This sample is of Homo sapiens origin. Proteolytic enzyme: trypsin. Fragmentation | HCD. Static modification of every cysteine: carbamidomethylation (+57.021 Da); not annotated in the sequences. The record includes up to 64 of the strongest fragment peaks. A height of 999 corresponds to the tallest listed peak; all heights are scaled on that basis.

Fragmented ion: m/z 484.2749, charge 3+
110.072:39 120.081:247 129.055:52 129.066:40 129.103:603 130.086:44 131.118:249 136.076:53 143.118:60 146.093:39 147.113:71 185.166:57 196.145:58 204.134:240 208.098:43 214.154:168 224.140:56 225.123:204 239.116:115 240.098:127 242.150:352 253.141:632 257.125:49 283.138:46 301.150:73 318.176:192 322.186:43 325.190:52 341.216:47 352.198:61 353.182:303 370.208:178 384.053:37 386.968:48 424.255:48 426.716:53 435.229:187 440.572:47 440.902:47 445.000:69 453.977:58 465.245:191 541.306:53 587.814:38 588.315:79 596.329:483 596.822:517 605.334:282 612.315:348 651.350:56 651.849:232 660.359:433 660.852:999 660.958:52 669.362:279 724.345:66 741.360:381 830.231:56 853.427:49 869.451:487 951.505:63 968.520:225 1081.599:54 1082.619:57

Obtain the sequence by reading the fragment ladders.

The neutral mass is 1449.803 Da for the 3+ precursor at m/z 484.2749.

y ions, from the C-terminus, starting at water plus a proton (19.018):
y1 147.113: +128.095 = K
y2 204.134: +57.021 = G
y3 318.176: +114.042 = N
y4 465.245: +147.069 = F
y5 612.315: +147.070 = F
y6 741.360: +129.045 = E
y7 869.451: +128.091 = K
y8 968.520: +99.069 = V
y9 1081.599: +113.079 = L/I
Remainder from the last y ion to MH+: 369.21 = a gap, not read here

b ladder (N-terminus first), start = proton (1.007):
b2 242.150: +241.143 = a mass that would fit L/I + Q
b3 370.208: +128.058 = Q

That gives <gap 241.143>QLVKEFFNGK; these steps do not settle the rest. Mass does not tell L from I, so L stands for either.

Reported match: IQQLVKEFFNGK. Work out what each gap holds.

The gap of 241.143 is IQ, calculated 241.143.
Whole peptide: calculated 1449.798 Da, measured 1449.803.

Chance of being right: 99%
What each peak is: 660.852 (y11-NH3++); 129.103 (y1-H2O); 596.822 (y10-NH3++); 869.451 (y7); 596.329 (y10-H2O++); 660.359 (y11-H2O++); 741.360 (y6); 242.150 (b2); 612.315 (y5); 353.182 (b3-NH3); 605.334 (y10++); 669.362 (y11++); 120.081 (immonium F); 204.134 (y2); 968.520 (y8); 225.123 (b2-NH3); 318.176 (y3); 465.245 (y4); 435.229 (y7++); 370.208 (b3); 214.154 (a2); 301.150 (y3-NH3); 147.113 (y1); 352.198 (b3-H2O); 224.140 (b2-H2O); 1081.599 (y9); 426.716 (y7-NH3++); 541.306 (y9++); 257.125 (QQ internal); 341.216 (QLV internal); 130.086 (y1-NH3)